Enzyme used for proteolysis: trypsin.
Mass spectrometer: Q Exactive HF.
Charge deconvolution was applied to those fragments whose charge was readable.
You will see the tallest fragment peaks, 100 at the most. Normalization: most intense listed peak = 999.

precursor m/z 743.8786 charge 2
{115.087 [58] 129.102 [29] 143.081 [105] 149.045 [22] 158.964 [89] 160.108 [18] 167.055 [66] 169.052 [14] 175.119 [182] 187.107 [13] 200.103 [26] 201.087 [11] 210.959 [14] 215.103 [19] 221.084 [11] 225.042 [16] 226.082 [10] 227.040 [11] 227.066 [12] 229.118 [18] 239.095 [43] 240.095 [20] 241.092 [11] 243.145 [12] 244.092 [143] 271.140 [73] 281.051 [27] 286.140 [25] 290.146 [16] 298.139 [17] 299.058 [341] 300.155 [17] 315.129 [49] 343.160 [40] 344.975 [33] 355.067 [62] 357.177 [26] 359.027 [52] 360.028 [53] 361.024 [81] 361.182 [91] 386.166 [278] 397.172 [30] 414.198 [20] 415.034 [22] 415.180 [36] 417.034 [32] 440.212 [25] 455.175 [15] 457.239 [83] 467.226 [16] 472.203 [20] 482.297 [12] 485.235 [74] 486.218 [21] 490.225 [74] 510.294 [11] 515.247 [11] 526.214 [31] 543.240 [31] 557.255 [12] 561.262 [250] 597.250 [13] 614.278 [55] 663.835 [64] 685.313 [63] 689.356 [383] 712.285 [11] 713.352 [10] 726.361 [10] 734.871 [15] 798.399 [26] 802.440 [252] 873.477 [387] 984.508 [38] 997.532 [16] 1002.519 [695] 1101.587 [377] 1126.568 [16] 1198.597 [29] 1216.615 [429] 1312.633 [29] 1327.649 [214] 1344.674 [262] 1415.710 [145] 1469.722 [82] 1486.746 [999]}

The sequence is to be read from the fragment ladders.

The neutral mass is 1485.743 Da for the 2+ precursor at m/z 743.8786.

y ions: C-terminus first, starting mass water plus a proton (19.018):
y1 175.119: +156.101 = R
y2 290.146: +115.027 = D
y3 361.182: +71.036 = A
y4 490.225: +129.043 = E
y5 561.262: +71.037 = A
y6 689.356: +128.094 = K
y7 802.440: +113.084 = L/I
y8 873.477: +71.037 = A
y9 1002.519: +129.042 = E
y10 1101.587: +99.068 = V
y11 1216.615: +115.028 = D
y12 1344.674: +128.059 = Q
y13 1415.710: +71.036 = A
Last y -> MH+ (whole peptide): 71.04 = A

b ions in order from the N-terminus, measured from a proton (1.007):
b2 143.081: +142.074 = tentatively A + A
b3 271.140: +128.059 = Q
b4 386.166: +115.026 = D
b5 485.235: +99.069 = V
b6 614.278: +129.043 = E
b7 685.313: +71.035 = A
b8 798.399: +113.086 = L/I
b10 997.532: +199.133 = a mass that would fit A + K
b11 1126.568: +129.036 = E
b ion 1312.633: +186.065 = a mass that would fit W, or A + D, or E + G
Remainder from the last b ion to MH+ minus water: 156.11 = R

The matching sequence is AAQDVEAIKAEADR, which has a calculated mass of 1485.742 Da. The steps do not tell L from I, so the letters chosen there are not shown by the ladders.

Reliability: confident
Annotated peaks:
* 175.119 = y1 +R
* 290.146 = y2 +D
* 361.182 = y3 +A
* 490.225 = y4 +E
* 561.262 = y5 +A
* 689.356 = y6 +K
* 802.440 = y7 +I
* 873.477 = y8 +A
* 1002.519 = y9 +E
* 1101.587 = y10 +V
* 1216.615 = y11 +D
* 1344.674 = y12 +Q
* 1415.710 = y13 +A
* 143.081 = b2 +AA
* 271.140 = b3 +Q
* 386.166 = b4 +D
* 485.235 = b5 +V
* 614.278 = b6 +E
* 685.313 = b7 +A
* 798.399 = b8 +I
* 997.532 = b10 +KA
* 1126.568 = b11 +E
* 1312.633 = b13 +AD
* 984.508 = y9-H2O
* 1198.597 = y11-H2O
* 1327.649 = y12-NH3
* 663.835 = y12-H2O++
* 467.226 = b5-H2O
* 597.250 = b6-NH3
* 115.087 = a2
* 243.145 = a3
* 457.239 = a5
* 734.871 = prec-H2O++
* 1486.746 = prec
* 187.107 = internal DV-CO
* 200.103 = internal AQ
* 201.087 = internal EA
* 215.103 = internal DV
* 229.118 = internal VE
* 244.092 = internal QD
* 300.155 = internal VEA
* 315.129 = internal AQD
* 343.160 = internal QDV
* 414.198 = internal AQDV
* 415.180 = internal DVEA
* 472.203 = internal QDVE